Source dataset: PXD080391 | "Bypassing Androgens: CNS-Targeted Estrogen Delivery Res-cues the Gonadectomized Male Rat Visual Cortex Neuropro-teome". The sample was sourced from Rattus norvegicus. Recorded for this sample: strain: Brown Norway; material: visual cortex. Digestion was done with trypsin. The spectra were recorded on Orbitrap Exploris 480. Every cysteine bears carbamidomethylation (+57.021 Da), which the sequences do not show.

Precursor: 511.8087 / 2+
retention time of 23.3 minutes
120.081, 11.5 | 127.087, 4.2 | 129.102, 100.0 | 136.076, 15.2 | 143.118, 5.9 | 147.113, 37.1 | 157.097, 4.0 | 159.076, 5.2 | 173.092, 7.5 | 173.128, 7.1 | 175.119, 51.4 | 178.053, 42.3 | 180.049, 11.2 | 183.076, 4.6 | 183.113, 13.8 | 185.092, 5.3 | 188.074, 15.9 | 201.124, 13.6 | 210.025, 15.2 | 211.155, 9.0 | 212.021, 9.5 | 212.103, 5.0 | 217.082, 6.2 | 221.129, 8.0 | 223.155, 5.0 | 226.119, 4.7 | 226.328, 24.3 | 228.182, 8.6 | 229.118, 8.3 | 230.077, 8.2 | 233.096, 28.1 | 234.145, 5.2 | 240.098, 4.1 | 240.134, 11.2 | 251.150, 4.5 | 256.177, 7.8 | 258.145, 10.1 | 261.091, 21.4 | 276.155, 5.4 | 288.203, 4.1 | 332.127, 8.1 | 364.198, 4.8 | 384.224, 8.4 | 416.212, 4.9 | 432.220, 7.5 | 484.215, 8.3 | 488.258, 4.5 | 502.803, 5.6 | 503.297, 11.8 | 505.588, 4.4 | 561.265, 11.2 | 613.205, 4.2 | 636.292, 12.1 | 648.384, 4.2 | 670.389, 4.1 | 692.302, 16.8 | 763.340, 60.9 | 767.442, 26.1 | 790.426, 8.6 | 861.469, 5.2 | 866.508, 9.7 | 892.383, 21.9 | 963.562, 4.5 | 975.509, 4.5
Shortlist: {"RVPPPTLSR": "98%"}
Modifications: none
Mass error: -0.4 ppm
Bond coverage: 5 of 8
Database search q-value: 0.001
Residues whose order the peaks leave open: P4-T6, L7-S8
Fragment ions: 175.119 y(1); 228.182 a(2); 256.177 b(2); 384.224 y(7)^2+; 502.803 precursor-H2O^2+; 503.297 precursor-NH3^2+; 648.384 b(6); 670.389 y(6); 767.442 y(7); 866.508 y(8)
Likely also present: MEAMEQER [z=2] - 261.091 b(2); 332.127 b(3); 432.220 y(3); 561.265 y(4); 692.302 y(5); 763.340 y(6); 892.383 y(7)